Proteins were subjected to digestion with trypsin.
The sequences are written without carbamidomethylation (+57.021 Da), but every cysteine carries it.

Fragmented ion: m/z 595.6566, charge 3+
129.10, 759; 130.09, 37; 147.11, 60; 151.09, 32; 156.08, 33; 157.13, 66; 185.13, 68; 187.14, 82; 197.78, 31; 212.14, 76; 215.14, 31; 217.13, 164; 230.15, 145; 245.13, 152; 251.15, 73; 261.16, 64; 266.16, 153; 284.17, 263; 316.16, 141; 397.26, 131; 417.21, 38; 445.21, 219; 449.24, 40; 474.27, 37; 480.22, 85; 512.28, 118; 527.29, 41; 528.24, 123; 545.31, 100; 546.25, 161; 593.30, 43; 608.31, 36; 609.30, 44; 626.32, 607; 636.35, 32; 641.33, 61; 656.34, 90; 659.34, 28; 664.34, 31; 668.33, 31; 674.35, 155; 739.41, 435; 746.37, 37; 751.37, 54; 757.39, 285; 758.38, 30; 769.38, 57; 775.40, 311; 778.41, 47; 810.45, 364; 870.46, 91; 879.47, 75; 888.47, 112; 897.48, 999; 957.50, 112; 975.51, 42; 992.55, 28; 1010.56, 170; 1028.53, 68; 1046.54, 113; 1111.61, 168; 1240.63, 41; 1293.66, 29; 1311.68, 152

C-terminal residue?
Lysine, K.

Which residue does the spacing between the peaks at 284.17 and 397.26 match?
Between the peaks lies a gap of 113.09, matching leucine or isoleucine (L/I), for which the residue mass is 113.08.

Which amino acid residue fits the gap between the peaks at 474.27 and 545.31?
With a residue mass of 71.04, alanine (A) matches the gap of 71.04.

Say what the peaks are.
147.11 -> y1 +K, 284.17 -> y2 +H, 397.26 -> y3 +L, 512.28 -> y4 +D, 626.32 -> y5 +N, 739.41 -> y6 +I, 810.45 -> y7 +A, 897.48 -> y8 +S, 449.24 -> y8^2, 1010.56 -> y9 +L, 1111.61 -> y10 +T, 1240.63 -> y11 +E, 1311.68 -> y12 +A, 656.34 -> y12^2, 778.41 -> y14^2 +PF, 230.15 -> b2 +KT, 474.27 -> b4 +PF, 545.31 -> b5 +A, 674.35 -> b6 +E, 775.40 -> b7 +T, 888.47 -> b8 +L, 975.51 -> b9 +S, 1046.54 -> b10 +A, 129.10 -> y1-H2O, 130.09 -> y1-NH3, 266.16 -> y2-H2O, 608.31 -> y5-H2O, 609.30 -> y5-NH3, 879.47 -> y8-H2O, 992.55 -> y9-H2O, 1293.66 -> y12-H2O, 212.14 -> b2-H2O, 527.29 -> b5-H2O, 757.39 -> b7-H2O, 758.38 -> b7-NH3, 870.46 -> b8-H2O, 957.50 -> b9-H2O, 1028.53 -> b10-H2O, 157.13 -> internal AI-CO, 185.13 -> internal AI, 187.14 -> internal TL-CO, 215.14 -> internal TL, 217.13 -> internal PF-CO, 245.13 -> internal PF, 251.15 -> internal LH, 316.16 -> internal PFA, 417.21 -> internal TPFA, 445.21 -> internal PFAE, 480.22 -> internal NDLH, 546.25 -> internal PFAET, 659.34 -> internal PFAETL

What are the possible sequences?
1. KTPFAETLSAINDLHK: 0.99

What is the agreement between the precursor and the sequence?
Calculated m/z 595.6562 implies an error of +0.6 ppm.

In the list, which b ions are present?
b2, b4, b5, b6, b7, b8, b9 and b10.

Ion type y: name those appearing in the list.
y1, y2, y3, y4, y5, y6, y7, y8, y9, y10, y11, y12 and y14.

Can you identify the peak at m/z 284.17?
The ion at m/z 284.17 is y2, corresponding to the last 2 residues (HK), charge 1+.